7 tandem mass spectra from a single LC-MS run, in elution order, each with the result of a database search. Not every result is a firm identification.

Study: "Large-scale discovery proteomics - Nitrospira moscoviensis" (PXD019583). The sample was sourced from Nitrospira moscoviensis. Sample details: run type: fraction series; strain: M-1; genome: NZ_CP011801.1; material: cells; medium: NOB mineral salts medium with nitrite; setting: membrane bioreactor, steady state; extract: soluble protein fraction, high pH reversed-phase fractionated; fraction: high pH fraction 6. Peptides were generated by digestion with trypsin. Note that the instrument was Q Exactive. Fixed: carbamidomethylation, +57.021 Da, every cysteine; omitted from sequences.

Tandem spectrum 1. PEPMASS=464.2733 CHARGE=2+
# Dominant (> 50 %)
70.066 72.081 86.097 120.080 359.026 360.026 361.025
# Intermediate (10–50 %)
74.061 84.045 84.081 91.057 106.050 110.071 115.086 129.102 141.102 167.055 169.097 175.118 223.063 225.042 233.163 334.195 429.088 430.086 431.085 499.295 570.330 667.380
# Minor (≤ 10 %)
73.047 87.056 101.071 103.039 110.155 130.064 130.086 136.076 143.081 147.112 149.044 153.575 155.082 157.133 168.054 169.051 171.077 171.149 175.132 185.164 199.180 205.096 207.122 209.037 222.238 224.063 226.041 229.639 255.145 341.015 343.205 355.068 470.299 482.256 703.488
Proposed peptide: LFPAGVAPR (leaning)
Labelled peaks: {"70.066": "immonium P", "72.081": "immonium V", "86.097": "immonium L/I", "120.080": "immonium F", "175.118": "y1", "233.163": "a2", "255.145": "y2-NH3", "334.195": "y7²⁺", "343.205": "y3", "499.295": "y5", "570.330": "y6", "667.380": "y7"}

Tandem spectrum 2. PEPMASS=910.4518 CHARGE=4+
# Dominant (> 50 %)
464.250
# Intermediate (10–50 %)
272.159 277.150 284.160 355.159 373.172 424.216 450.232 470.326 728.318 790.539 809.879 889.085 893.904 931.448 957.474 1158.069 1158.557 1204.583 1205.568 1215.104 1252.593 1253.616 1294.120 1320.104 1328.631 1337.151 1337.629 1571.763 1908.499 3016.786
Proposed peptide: unassigned

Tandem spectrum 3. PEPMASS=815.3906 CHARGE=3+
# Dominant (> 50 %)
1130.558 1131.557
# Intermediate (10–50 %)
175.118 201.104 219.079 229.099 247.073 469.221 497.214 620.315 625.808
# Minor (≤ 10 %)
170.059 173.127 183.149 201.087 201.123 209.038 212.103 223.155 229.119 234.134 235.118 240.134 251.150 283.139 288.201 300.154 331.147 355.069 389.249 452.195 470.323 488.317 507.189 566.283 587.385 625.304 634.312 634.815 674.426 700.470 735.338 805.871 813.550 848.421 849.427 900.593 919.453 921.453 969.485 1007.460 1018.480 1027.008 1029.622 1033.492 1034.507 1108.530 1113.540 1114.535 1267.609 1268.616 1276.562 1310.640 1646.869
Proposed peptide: no peptide assigned

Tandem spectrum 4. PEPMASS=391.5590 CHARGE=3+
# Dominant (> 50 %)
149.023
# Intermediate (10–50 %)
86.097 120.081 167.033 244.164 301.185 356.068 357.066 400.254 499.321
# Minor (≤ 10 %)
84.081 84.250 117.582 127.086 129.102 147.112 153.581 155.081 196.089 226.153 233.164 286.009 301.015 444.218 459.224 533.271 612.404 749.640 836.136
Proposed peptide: not identified

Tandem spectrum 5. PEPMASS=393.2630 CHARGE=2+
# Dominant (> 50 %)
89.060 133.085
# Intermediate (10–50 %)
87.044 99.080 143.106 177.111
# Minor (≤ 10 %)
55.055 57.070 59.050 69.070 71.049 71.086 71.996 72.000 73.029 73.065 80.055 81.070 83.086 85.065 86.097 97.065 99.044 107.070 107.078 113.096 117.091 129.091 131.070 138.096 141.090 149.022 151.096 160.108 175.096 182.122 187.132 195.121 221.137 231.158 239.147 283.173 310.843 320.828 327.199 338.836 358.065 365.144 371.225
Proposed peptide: unknown

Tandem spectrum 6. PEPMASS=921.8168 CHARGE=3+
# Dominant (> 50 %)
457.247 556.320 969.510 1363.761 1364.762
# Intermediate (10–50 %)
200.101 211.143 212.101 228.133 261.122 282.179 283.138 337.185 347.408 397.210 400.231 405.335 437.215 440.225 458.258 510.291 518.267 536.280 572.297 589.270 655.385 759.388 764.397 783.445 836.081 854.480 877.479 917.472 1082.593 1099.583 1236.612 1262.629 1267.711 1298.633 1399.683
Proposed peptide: unidentified
A peptide near this m/z would explain some peaks: EGLHVLDLGSGTGYPALLDAQVVGPAGR (3+, m/z 921.48): y4 400.231, b4 437.215, b5 536.280, y6 556.320, y7 655.385, b7 764.397, y8 783.445, y9 854.480, b8 877.479, y10 969.510, y11 1082.593, y14 1363.761, b14 1399.683

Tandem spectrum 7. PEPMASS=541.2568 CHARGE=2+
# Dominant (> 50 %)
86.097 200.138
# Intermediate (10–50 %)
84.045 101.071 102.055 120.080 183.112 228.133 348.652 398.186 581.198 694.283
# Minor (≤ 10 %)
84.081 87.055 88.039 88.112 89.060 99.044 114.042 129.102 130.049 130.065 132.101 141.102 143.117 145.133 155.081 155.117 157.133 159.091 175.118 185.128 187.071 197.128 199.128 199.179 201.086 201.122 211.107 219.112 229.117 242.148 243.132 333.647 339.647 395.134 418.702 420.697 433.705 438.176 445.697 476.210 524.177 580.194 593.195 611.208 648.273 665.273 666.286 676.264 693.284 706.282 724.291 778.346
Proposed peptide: no reliable match